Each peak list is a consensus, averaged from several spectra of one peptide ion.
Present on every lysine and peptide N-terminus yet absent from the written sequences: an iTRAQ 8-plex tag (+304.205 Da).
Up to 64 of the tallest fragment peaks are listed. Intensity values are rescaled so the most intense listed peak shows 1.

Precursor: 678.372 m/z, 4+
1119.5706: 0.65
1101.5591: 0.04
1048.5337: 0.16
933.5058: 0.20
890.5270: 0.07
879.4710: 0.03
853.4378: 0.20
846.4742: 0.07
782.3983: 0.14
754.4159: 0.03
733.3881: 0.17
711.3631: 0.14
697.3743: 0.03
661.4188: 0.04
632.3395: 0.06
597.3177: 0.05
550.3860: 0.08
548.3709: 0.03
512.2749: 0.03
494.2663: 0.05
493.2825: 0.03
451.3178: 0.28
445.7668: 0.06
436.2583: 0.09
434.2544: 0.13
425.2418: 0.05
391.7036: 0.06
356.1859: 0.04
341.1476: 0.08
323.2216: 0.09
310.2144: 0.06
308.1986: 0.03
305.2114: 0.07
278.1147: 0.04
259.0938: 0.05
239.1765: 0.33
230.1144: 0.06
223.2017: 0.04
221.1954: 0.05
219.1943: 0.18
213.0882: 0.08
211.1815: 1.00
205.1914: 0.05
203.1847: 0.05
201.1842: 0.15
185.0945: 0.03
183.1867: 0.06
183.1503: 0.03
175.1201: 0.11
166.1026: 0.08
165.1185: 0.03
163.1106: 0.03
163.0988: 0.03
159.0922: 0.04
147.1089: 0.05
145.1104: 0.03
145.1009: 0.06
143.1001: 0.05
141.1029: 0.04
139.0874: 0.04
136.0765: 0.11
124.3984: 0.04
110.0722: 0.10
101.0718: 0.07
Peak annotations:
- y1, 451.3178
- b5, 853.4378
- b4, 782.3983
- b3, 711.3631
- b1, 434.2544
- Y immonium, 136.0765
- PPLQ internal, 436.2583
- PDQ internal, 341.1476
- y2, 550.3860
- y5, 890.5270
- Q immonium, 101.0718
- cleaved tag, 305.2114
- y5^2+, 445.7668
- b2, 597.3177
- y3-17, 661.4188
- PPL internal, 308.1986
- PPLQG internal, 493.2825
Proposed peptides:
1. EYNAAPPLQGFGISAPDQVK, probable
Mods: only the fixed ones
Chemical formula: C109[13C]14H192N30[15N]2O36
Theoretical neutral mass: 2709.4587 Da
Intensity explained: 26%
Bond coverage: 8 of 19
From protein: Tryptophan synthase alpha chain (trpA, P0A877)
Position in protein: 202-221

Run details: Sample from Escherichia coli. The fragmentation method was HCD.